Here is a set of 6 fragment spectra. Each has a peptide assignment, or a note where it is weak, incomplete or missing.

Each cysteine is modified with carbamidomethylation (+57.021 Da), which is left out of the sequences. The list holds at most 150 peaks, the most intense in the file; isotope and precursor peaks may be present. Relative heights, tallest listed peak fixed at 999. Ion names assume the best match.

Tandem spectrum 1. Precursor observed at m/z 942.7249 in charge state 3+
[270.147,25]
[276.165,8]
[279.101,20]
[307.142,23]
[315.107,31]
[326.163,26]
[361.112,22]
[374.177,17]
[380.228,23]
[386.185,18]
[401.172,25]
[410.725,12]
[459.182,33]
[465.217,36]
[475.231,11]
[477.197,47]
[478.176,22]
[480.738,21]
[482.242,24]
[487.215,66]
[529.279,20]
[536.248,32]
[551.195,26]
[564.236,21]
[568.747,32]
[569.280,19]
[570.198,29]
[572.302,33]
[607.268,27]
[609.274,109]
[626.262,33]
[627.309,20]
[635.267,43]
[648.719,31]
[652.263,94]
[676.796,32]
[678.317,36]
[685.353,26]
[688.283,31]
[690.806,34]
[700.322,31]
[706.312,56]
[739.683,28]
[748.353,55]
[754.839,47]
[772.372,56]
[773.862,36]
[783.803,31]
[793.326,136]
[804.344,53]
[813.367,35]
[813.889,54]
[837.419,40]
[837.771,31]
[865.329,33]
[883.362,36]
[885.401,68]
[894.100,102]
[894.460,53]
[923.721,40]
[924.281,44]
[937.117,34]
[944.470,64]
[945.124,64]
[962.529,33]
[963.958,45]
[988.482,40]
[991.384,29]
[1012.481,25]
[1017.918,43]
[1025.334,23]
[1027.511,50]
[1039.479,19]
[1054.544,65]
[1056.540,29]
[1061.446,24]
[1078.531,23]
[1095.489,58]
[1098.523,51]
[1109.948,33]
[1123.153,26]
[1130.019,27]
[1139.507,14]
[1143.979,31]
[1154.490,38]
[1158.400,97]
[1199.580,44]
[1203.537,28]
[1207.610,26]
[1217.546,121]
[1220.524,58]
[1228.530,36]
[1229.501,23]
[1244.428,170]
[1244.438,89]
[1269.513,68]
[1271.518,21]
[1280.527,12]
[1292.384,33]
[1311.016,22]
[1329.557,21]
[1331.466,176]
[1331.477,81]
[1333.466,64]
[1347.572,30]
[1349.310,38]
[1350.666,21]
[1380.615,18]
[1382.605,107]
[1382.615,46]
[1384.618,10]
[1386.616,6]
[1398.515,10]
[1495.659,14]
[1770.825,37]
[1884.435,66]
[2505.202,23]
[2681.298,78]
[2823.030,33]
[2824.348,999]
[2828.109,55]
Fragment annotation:
307.142 → y_2 +CK
652.263 → y_5 +DET
1244.438 → y_10
1331.466 → y_11 +S
635.267 → b_6
706.312 → b_7 +A
793.326 → b_8 +S
1154.490 → b_11 +PTY
1269.513 → b_12 +D
1382.615 → b_13 +L
570.198 → y_9-18^2
688.283 → b_7-18
607.268 → a_6
Best hit: SPTSDFASPTYDLISSGCCQDETCK [0.90]
Mass error: +2.2 ppm
Source protein: CUB and zona pellucida-like domain-containing protein 1 (Cuzd1, P70412)
Species: Mus musculus
Order not shown by the fragments: S1-F6, P9-Y11, S16-Q20, D21-T23, C24-K25

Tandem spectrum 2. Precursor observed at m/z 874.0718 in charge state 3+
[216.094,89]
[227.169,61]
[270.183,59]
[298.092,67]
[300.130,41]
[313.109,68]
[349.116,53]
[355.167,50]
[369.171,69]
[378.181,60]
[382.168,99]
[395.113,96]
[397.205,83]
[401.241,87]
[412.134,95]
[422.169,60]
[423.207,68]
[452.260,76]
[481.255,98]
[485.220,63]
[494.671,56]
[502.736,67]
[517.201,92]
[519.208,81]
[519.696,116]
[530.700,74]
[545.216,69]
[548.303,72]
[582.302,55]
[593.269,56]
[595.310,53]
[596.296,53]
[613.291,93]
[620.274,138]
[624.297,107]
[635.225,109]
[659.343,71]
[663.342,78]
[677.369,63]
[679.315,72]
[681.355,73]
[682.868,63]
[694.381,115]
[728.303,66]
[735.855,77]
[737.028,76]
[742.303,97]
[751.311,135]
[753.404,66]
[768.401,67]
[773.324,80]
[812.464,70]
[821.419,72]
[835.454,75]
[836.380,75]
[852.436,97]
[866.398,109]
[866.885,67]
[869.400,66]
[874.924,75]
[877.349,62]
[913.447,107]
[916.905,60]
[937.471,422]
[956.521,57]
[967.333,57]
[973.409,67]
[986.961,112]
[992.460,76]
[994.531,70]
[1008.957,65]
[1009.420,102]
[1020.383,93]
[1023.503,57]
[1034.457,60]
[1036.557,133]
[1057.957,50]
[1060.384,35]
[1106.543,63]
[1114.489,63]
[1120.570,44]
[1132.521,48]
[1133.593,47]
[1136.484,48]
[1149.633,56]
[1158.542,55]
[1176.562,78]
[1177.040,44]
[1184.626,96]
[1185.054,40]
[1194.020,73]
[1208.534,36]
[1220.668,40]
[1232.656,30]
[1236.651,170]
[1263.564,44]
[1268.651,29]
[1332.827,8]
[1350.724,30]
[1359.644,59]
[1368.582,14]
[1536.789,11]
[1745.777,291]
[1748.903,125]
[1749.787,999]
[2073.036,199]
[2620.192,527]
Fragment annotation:
378.181 → y_3 +CAK
913.447 → y_8
679.315 → y_12^2
735.855 → y_13^2 +I
986.961 → y_18^2
737.028 → y_20^3 +HV
1185.054 → y_21^2 +C
412.134 → b_3 +NHC
519.208 → b_9^2
1263.564 → b_11 +LI
973.409 → b_17^2
620.274 → y_11-17^2
395.113 → b_3-17
1020.383 → b_9-17
2620.192 → prec
Best hit: NHCHVACSALITDDLTDAILCAK and a sodium ion in place of a proton (+21.982 Da), position not fixed by the fragments [0.40]

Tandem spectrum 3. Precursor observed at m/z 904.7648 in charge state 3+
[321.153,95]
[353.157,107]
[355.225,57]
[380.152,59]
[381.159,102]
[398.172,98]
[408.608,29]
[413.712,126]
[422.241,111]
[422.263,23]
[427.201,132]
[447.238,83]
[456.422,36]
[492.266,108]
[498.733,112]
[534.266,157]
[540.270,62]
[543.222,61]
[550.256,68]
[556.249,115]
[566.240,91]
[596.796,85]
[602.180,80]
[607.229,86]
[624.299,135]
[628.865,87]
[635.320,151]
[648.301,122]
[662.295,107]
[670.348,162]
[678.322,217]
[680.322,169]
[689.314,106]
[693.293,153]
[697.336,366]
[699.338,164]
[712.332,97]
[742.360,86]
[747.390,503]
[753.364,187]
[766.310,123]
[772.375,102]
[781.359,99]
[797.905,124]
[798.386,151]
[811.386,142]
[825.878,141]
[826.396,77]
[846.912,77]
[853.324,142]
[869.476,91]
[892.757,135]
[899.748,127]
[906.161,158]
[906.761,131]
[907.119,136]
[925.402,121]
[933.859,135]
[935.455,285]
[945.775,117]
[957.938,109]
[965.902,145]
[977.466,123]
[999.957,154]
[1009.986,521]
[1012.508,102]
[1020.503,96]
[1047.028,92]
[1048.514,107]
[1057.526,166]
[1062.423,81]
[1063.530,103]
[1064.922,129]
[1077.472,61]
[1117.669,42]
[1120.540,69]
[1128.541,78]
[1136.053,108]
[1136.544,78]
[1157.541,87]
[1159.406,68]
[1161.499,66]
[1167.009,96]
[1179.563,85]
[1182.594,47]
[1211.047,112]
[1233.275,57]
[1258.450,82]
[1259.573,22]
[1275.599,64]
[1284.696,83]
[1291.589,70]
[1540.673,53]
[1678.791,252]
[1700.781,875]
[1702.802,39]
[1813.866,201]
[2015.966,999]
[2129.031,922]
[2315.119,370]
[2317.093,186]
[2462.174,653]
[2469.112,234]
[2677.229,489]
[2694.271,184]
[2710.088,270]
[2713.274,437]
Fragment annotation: no ion series assigned
Best hit: not identified

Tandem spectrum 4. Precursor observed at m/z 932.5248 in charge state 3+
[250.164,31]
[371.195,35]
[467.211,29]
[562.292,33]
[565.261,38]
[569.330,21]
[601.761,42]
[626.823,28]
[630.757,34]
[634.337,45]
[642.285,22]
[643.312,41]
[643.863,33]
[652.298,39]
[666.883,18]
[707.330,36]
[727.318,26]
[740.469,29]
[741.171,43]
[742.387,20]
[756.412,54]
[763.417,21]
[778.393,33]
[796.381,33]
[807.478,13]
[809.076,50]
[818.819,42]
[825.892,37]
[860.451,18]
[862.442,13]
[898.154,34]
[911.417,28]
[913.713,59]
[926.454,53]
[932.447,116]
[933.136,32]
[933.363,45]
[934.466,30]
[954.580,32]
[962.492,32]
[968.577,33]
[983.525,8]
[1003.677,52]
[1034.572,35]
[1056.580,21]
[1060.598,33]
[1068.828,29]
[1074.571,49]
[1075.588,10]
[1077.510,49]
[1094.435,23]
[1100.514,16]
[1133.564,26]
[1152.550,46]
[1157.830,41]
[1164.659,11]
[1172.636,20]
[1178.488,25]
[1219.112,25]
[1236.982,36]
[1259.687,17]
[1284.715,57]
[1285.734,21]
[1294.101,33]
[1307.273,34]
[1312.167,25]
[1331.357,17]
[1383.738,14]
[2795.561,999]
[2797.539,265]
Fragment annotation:
860.451 → y_10
1074.571 → y_12 +LT
1284.715 → y_14 +PI
569.330 → b_5
983.525 → b_8 +REE
1383.738 → b_12
756.412 → b_13^2 +K
968.577 → b_17^2
1060.598 → b_19^2 +PS
1056.580 → y_12-18
634.337 → y_14-17^2
626.823 → b_11-18^2
2795.561 → prec
Best hit: VIQLN[+0.9840]REELSSLKPILTPSTGAGVGSK [0.50]; alternatively VIQ[+0.9840]LNREELSSLKPILTPSTGAGVGSK [0.05]
These differ only in where the modification sits.

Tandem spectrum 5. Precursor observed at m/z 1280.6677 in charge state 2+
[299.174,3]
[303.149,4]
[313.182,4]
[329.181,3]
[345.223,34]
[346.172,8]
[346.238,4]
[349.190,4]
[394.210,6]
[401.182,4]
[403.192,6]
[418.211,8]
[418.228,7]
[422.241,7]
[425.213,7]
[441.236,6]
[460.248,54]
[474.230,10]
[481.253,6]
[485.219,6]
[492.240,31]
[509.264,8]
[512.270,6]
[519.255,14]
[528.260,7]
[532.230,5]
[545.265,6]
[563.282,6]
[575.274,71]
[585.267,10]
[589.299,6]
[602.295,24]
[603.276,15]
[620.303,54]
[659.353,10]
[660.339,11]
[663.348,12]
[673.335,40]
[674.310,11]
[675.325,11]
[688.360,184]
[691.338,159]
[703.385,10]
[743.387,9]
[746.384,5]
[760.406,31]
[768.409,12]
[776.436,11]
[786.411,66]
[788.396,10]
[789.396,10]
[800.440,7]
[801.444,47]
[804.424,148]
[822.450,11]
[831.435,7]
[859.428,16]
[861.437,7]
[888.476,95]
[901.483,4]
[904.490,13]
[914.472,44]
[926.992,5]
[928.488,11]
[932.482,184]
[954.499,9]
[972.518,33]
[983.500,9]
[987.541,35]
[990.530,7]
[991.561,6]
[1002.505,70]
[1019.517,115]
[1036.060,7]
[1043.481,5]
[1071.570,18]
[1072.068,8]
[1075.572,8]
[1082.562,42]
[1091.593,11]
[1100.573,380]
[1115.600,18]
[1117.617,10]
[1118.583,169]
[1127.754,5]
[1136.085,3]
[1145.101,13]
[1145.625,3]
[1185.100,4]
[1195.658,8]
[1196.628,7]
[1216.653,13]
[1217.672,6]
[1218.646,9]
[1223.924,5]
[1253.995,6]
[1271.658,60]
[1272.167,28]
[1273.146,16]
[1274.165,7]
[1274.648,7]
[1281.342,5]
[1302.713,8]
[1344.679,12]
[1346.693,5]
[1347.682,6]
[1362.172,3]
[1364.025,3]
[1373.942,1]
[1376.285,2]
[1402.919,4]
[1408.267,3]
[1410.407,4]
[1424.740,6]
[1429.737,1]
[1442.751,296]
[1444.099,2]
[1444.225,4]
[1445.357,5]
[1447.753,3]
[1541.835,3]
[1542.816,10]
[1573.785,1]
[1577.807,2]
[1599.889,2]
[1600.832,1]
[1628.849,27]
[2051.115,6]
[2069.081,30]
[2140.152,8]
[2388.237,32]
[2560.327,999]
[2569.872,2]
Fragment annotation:
1019.517 → y_9
1118.583 → y_10 +V
1628.849 → y_16
688.360 → b_6
932.482 → b_8 +SR[+0.9840]
1100.573 → b_10 +AP
1442.751 → b_14
1541.835 → b_15 +V
1002.505 → y_9-17
928.488 → y_18-17^2
914.472 → b_8-18
1082.562 → b_10-18
1424.740 → b_14-18
1271.658 → prec-18^2
2560.327 → prec
329.181 → int. ATVG
346.172 → int. TSR[+0.9840]
1272.167 → prec-18^2 iso1
Best hit: ESITRTSR[+0.9840]APAVATVGSICDLNLK [0.20]; alternatively ESITRTSRAPAVATVGSICDLNLK as its M+1 isotope [0.10]
A deamidated peptide is hard to tell from a heavier isotope of the unmodified one.

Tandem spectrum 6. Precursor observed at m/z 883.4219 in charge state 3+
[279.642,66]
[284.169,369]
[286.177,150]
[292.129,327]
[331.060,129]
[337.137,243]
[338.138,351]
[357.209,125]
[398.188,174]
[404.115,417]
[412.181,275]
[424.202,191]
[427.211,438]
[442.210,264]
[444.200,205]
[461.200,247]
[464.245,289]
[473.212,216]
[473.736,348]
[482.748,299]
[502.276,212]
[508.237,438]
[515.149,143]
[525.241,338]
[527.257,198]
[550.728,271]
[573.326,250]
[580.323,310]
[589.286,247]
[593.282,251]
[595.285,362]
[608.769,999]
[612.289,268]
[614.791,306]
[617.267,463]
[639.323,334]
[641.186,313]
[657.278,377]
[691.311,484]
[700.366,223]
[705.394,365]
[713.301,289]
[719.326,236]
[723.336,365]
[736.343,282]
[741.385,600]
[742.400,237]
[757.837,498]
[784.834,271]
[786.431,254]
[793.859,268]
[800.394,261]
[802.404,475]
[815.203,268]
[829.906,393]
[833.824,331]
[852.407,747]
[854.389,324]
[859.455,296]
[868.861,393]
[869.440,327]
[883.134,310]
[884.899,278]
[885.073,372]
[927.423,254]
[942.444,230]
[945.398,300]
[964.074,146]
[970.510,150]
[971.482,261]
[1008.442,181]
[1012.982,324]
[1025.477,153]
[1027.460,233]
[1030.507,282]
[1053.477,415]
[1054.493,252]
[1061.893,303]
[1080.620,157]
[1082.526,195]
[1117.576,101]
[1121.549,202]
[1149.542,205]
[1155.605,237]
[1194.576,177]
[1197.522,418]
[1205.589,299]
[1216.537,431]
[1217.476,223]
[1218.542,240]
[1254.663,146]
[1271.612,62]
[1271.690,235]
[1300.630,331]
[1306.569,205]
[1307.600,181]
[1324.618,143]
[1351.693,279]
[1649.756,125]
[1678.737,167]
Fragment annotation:
284.169 → y_2 +HK
741.385 → y_7
869.440 → y_8 +Q
970.510 → y_9 +T
1117.576 → y_10 +F
854.389 → b_7
1053.477 → b_9 +AQ
1216.537 → b_10 +Y
608.769 → b_10^2
1678.737 → b_14
852.407 → y_8-17
757.837 → b_13-17^2
1025.477 → a_9
1324.618 → prec^2
Best hit: SHQEQMLAQYVESFTQGSIEAHK [0.65]

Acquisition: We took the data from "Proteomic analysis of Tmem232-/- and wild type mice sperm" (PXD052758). The sample was sourced from Mus musculus. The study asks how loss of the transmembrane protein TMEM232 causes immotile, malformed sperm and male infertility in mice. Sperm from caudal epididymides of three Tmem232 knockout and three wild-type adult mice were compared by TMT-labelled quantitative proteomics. The digest was prepared with trypsin. What were the spectra measured on? timsTOF Pro. These are deconvoluted peaks, so an ion of higher charge, the precursor included, can appear at its 1+ m/z.